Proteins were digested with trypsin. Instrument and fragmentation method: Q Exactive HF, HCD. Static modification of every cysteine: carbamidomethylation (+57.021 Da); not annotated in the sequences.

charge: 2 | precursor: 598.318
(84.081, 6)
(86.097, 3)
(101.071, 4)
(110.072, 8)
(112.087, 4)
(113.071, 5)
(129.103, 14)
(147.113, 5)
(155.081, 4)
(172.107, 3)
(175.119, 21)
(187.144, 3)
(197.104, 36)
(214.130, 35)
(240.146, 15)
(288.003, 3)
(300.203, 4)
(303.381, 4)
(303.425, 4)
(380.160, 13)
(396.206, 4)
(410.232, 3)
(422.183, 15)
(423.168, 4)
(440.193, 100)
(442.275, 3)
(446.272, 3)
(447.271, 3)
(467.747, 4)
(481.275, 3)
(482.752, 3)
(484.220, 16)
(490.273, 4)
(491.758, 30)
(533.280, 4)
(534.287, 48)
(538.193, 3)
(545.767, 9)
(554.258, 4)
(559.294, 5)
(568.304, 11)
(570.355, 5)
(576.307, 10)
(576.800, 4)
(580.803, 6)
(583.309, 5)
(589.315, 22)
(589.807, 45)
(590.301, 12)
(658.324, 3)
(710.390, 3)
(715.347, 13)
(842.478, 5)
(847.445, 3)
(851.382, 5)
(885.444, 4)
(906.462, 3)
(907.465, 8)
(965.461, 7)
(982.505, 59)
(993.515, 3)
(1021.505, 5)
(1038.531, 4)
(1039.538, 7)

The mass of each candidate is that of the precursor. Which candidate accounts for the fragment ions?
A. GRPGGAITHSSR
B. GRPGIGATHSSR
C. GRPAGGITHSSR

Option: B; peptide: GRPGIGATHSSR.

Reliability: very high
Peak identities:
ion	m/z
immonium L/I	86.097
immonium H	110.072
immonium R-NH3	112.087
PG internal	155.081
y1	175.119
b2-NH3	197.104
b2	214.130
b10++	467.747
y10-H2O++	482.752
y10++	491.758
precursor-H2O++	589.315
precursor-NH3++	589.807
y6	658.324
b8	710.390
y7	715.347
b9	847.445
y9	885.444
y10-NH3	965.461
y10	982.505
a11	993.515
b11	1021.505